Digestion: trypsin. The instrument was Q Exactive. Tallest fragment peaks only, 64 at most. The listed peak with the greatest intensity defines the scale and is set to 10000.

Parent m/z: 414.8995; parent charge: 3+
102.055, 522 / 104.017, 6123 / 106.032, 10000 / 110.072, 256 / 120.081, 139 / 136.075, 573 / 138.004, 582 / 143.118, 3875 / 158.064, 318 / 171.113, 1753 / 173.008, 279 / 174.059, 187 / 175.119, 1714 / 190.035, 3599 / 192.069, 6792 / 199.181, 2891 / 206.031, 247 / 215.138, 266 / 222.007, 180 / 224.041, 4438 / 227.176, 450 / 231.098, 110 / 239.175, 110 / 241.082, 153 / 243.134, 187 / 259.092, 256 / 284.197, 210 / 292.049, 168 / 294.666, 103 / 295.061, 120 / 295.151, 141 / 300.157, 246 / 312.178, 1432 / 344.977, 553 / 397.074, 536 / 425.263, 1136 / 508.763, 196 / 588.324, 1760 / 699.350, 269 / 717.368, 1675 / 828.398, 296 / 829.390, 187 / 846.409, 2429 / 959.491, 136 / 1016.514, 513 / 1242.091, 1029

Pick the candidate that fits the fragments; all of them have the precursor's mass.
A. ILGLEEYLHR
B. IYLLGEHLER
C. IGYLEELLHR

Candidate A.

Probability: 99%
Assignments: 199.181 a2; 846.409 y6; 588.324 y4; 175.119 y1; 717.368 y5; 312.178 y2; 425.263 y3; 136.075 Y immonium; 102.055 E immonium; 1016.514 y8; 227.176 b2; 828.398 y6-H2O; 699.350 y5-H2O; 110.072 H immonium; 300.157 int(GLE); 284.197 b3; 508.763 y8 2+; 829.390 y6-NH3; 295.151 y2-NH3; 959.491 y7; 294.666 y4 2+